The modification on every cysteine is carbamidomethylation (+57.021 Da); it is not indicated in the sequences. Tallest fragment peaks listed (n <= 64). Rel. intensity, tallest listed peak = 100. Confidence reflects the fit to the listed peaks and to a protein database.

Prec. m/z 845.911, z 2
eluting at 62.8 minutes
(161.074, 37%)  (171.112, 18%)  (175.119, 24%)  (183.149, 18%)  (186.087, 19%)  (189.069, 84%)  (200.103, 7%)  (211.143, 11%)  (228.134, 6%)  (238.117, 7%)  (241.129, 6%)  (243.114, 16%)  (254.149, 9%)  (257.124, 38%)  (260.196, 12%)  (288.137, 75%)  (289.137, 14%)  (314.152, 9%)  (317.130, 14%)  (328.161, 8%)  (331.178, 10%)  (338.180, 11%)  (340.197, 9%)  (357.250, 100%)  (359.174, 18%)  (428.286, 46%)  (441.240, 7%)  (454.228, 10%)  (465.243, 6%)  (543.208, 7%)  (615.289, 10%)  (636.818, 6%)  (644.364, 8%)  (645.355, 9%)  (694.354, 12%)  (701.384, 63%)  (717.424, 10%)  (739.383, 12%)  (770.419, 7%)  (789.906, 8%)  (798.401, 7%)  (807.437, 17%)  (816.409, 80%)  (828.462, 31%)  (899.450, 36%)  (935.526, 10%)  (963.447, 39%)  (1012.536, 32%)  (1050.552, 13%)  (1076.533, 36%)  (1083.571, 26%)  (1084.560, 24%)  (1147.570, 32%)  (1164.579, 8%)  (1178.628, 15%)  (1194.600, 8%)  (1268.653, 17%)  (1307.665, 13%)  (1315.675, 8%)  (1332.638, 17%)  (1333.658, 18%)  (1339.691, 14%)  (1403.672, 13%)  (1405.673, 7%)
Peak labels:
y(2) 260.196
y(3) 357.250
y(4) 428.286
y(6) 644.364
y(7) 701.384
y(8) 816.409
y(9) 963.447
y(10) 1076.533
y(11) 1147.570
y(13) 1332.638
y(14) 1403.672
b(2) 189.069
b(3) 288.137
b(4) 359.174
b(7) 615.289
y(8)-H2O 798.401
y(9)-CH4SO 899.450
y(10)-CH4SO 1012.536
y(11)-CH4SO 1083.571
y(13)-CH4SO 1268.653
y(14)-CH4SO 1339.691
a(2) 161.074
a(4) 331.178
internal VA 171.112
internal PI-CO 183.149
internal GQ 186.087
internal QA 200.103
internal PI 211.143
internal VAG 228.134
internal AGQ 257.124
internal AGQA 328.161
Sequence: GMVAGQALM(+15.99)N(+0.98)GSEAPIK
Match confidence: 99%
Modifications: oxidation on M9 and deamidation on N10
Molecular formula: C70H119N19O25S2
Intensity explained: 71%
Backbone bonds with an ion: 12 of 16
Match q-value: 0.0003
Taxon: Cupriavidus metallidurans
Order taken from the database: G1-M2, G5-Q6, S12-E13, I16-K17

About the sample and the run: Derived from Cupriavidus metallidurans CH34. The sample: medium: Tris-buffered mineral salt medium with sodium gluconate. The peptides result from digestion with trypsin. Fragmentation was carried out by HCD, with Orbitrap Exploris 480 as the instrument.